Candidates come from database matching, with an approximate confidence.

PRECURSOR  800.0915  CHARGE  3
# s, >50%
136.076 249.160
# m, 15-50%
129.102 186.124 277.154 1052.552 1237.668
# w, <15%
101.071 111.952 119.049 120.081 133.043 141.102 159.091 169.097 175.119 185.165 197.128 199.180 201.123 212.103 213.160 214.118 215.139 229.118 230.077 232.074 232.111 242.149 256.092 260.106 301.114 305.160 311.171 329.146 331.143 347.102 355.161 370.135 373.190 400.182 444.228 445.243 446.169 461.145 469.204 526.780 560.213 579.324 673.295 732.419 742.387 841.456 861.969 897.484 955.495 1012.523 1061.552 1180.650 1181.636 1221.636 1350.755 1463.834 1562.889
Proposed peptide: YLVNDAC(cam)VLLGKPNVYGSIFR
Confidence: 0.99
Modifications: carbamidomethylation on C7 | Intensity explained: 84% | Cleavages seen: 14 of 20 | Precursor neutral mass: 2397.253 Da
Fragment matches:
136.08	immonium Y
249.16	a2
1052.55	y9
277.15	b2
1237.67	y11
186.12	int GK
120.08	immonium F
1350.76	y12
1463.83	y13
742.39	y6
301.11	int NDA
329.15	int VND
175.12	y1
260.11	int C(cam)V
212.10	int PN
373.19	int C(cam)VL
331.14	int AC(cam)V
185.17	int LV-CO
461.15	int NDAC(cam)
230.08	int ND
232.11	int C(cam)V-CO
133.04	immonium C(cam)
955.50	y8
526.78	y9 2+
1180.65	y10
347.10	int DAC(cam)
213.16	int LV
446.17	int DAC(cam)V
400.18	int VNDA
579.32	y5
214.12	int VN
232.07	int AC(cam)
201.12	int SI
1562.89	y14
311.17	int PNV
897.48	y16 2+
1061.55	y19 2+
444.23	int AC(cam)VL
841.46	y7
305.16	y2-NH3
732.42	y13 2+
861.97	y15 2+

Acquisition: The sample was obtained from Synechococcus elongatus PCC 7942 = FACHB-805. Experimental condition: strain: PCC 7942; material: isolated thylakoid membranes; genotype: wild type; medium: BG11; treatment: growth light (40 µmol photons m-2 s-1); time: 14 days. The proteins had been digested by trypsin. Instrument = Q Exactive.